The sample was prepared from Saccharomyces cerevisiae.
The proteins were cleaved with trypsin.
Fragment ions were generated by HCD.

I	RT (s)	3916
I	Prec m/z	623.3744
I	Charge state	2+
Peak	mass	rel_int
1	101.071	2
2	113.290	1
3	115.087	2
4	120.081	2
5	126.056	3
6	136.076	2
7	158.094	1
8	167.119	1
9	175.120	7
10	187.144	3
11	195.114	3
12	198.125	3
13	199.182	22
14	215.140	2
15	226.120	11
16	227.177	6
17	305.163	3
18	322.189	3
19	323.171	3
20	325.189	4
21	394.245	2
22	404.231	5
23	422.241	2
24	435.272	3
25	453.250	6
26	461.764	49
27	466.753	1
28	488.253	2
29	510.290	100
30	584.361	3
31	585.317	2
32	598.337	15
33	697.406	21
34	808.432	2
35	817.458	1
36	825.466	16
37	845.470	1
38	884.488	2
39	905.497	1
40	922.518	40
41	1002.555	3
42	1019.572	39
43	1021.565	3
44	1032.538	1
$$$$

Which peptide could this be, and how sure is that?
IIPPQVYIFR
Conf.: high

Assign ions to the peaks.
101.071 Q immonium, 120.081 F immonium, 136.076 Y immonium, 158.094 y1-NH3, 167.119 PP-CO internal, 175.120 y1, 195.114 PP internal, 198.125 PQ-CO internal, 199.182 a2, 226.120 PQ internal, 227.177 b2, 305.163 y2-NH3, 322.189 y2, 323.171 PPQ internal, 325.189 PQV internal, 422.241 PPQV internal, 435.272 y3, 453.250 y7-NH3^2, 461.764 y7^2, 488.253 PQVY internal, 510.290 y8^2, 598.337 y4, 697.406 y5, 808.432 y6-NH3, 825.466 y6, 905.497 y7-NH3, 922.518 y7, 1019.572 y8

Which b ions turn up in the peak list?
b2.

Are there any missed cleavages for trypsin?
Missed cleavages: none.